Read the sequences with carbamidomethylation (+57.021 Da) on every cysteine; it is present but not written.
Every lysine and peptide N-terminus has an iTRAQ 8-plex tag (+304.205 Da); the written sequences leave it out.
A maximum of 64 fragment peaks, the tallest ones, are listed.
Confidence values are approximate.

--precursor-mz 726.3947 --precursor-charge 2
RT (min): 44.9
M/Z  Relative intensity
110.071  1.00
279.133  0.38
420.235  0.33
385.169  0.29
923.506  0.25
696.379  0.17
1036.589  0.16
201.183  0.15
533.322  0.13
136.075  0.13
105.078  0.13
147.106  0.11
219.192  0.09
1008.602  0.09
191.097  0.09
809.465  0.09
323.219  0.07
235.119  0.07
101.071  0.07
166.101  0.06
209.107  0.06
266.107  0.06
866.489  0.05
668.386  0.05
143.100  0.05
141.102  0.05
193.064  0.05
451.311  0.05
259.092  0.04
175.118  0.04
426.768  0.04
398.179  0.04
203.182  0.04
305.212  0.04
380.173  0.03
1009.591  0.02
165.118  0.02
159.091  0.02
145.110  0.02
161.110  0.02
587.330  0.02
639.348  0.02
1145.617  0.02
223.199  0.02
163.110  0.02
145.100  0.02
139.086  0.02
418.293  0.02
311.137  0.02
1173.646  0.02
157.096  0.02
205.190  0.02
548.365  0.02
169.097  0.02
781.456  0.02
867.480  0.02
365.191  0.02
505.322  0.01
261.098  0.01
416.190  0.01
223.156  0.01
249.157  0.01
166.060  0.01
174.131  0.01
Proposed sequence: DIYLGGLHPY
Est. probability: 99%
Runners-up: none found
PTMs: only the fixed ones | Monoisotopic mass: 1450.7763 Da | Error: -1.0 ppm | Explained intensity: 60% | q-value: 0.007 | Peptide ends: one end was not made by the enzyme | Residues the ladder does not order: P9-Y10
Ions assigned: {"imm H": 110.07, "imm Y": 136.08, "int HP": 235.12, "y2": 279.13, "cleaved tag": 305.21, "int GGLH": 365.19, "y3-H2O": 398.18, "y3": 416.19, "b1": 420.24, "a2": 505.32, "b2": 533.32, "b8²⁺": 587.33, "a3": 668.39, "b3": 696.38, "b4": 809.47, "b5": 866.49, "b6": 923.51, "a7": 1008.60, "b7": 1036.59, "b8": 1173.65}

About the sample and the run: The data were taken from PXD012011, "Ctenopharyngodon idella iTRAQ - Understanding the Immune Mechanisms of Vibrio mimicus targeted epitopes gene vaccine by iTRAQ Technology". The sample is from Ctenopharyngodon idella. Protease used: trypsin. MS/MS acquired on Q Exactive.